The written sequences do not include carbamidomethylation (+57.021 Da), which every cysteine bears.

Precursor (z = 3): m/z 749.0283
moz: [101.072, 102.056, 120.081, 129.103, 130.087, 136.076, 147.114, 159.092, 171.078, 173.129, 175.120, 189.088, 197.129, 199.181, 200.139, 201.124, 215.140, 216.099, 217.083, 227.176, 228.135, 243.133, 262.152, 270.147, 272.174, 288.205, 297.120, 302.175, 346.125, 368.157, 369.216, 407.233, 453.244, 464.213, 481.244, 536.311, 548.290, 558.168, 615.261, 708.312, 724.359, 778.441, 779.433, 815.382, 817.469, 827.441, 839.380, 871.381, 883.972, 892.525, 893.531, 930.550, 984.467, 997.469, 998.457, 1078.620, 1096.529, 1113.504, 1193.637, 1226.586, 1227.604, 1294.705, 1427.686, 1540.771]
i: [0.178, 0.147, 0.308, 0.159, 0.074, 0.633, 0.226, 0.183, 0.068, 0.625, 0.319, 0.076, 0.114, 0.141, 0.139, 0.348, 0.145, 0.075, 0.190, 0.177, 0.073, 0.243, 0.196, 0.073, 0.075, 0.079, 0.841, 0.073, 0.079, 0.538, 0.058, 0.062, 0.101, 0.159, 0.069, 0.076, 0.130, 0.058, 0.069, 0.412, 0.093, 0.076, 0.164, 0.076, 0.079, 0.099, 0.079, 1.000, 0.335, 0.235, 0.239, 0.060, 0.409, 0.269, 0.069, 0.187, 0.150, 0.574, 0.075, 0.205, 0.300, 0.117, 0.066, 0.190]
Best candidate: TDESTVTVSVLEIYCEMIR
Reliability: firm
Modified residues: only the fixed ones; Theoretical neutral mass: 2244.0654 Da; Mass error: -1.0 ppm; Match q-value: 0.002; From protein: Kinesin-like protein (Tb10.61.1750, Q388B7); Organism: Trypanosoma brucei; Precursor neutral mass: 2244.063 Da
Fragment ions:
imm(E): 102.056
imm(Y): 136.076
y1: 175.120
a2: 189.088
b2: 217.083
y2: 288.205
b3: 346.125
y4: 548.290
b6-H2O: 615.261
y5: 708.312
b8-H2O: 815.382
y6: 871.381
y7: 984.467
y8: 1113.504
y9: 1226.586

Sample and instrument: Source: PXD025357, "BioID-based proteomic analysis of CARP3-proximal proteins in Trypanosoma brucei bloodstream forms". Sample: Trypanosoma brucei. Conditions of this sample: material: cells; time: bloodstream form. Proteolytic enzyme: trypsin. MS used: Q Exactive. Where isotope peaks gave a fragment's charge, it was converted to its singly charged m/z.